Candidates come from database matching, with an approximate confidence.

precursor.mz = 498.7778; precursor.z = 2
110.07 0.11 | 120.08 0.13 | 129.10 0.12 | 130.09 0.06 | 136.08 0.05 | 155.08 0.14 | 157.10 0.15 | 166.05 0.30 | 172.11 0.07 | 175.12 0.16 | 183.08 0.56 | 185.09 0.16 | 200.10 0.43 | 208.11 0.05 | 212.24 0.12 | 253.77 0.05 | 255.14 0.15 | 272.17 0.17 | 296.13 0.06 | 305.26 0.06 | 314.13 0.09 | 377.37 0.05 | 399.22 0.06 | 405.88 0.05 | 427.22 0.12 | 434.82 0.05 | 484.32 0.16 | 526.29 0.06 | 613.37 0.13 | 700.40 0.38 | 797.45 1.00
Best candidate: AQPSELVPR (prob. 0.99)
Mods: none
Theoretical neutral mass: 995.5400 Da
Mass error: +1.1 ppm
Cleavages seen: 6 of 8
From protein: Alanine--tRNA ligase (alaS, Q0K823)
Protein's organism: Cupriavidus necator
Observed mass: 995.541 Da
Order taken from the database: A1-Q2, L6-V7
Explained peaks:
175.12	y1+
272.17	y2+
484.32	y4+
613.37	y5+
700.40	y6+
797.45	y7+
200.10	b2+
255.14	y2-NH3+
183.08	b2-NH3+
172.11	a2+
157.10	PS-CO internal
185.09	PS internal
296.13	PSE-H2O internal
314.13	PSE internal
427.22	PSEL internal
526.29	PSELV internal

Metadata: Species of origin: Cupriavidus necator H16. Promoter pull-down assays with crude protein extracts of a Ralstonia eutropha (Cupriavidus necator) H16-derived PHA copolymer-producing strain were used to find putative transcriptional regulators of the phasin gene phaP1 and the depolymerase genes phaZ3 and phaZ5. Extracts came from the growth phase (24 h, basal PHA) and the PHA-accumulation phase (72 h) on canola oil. Recorded for this sample: strain: Re2058/pCB113 (derived from H16); material: promoter pull-down eluate from crude protein extract; medium: mineral salts medium with canola oil and urea; treatment: promoter DNA pull-down. Digestion protease: trypsin. Data acquired on Q Exactive HF. Where isotope peaks gave a fragment's charge, it was converted to its singly charged m/z.